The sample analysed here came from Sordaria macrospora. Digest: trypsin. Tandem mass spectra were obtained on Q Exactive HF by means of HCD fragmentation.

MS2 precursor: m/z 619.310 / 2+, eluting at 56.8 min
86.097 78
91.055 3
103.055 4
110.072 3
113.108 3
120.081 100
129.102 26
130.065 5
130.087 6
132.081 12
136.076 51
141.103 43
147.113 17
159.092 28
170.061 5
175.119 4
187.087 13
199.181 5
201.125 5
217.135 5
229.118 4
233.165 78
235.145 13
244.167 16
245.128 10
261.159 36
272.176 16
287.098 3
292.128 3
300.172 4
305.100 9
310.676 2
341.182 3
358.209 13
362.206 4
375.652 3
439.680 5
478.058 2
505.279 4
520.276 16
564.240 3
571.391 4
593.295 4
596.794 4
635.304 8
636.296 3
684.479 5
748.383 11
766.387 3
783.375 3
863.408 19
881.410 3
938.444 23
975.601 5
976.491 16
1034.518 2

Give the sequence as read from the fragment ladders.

Precursor record: m/z 619.310 | charge 2+ | neutral mass 1236.605 Da.

y series | from C-terminus | start H2O + H+ (19.018):
y1 147.113: +128.095 = K
y2 244.167: +97.054 = P
y3 358.209: +114.042 = N
y4 505.279: +147.070 = F
y6 766.387: +261.108 = maybe F + N; order not shown
y7 881.410: +115.023 = D
y8 938.444: +57.034 = G
Remaining mass between the last y ion and MH+: 299.17 = maybe L/I + W; order not shown

These steps get as far as {299.17}GD{261.108}FNPK, leaving the gaps open.

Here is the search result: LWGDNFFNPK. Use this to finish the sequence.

LW weighs 299.163, for the gap of 299.17.
NF weighs 261.111, for the gap of 261.108.
The peptide's calculated mass is 1236.593 Da.

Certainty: 99%
Ion assignments: 147.113: y1 | 244.167: y2 | 358.209: y3 | 505.279: y4 | 766.387: y6 | 881.410: y7 | 938.444: y8 | 300.172: b2 | 129.102: y1-H2O | 130.087: y1-NH3 | 341.182: y3-NH3 | 863.408: y7-H2O | 272.176: a2 | 287.098: int. GDN | 86.097: imm(L/I) | 120.081: imm(F) | 159.092: imm(W)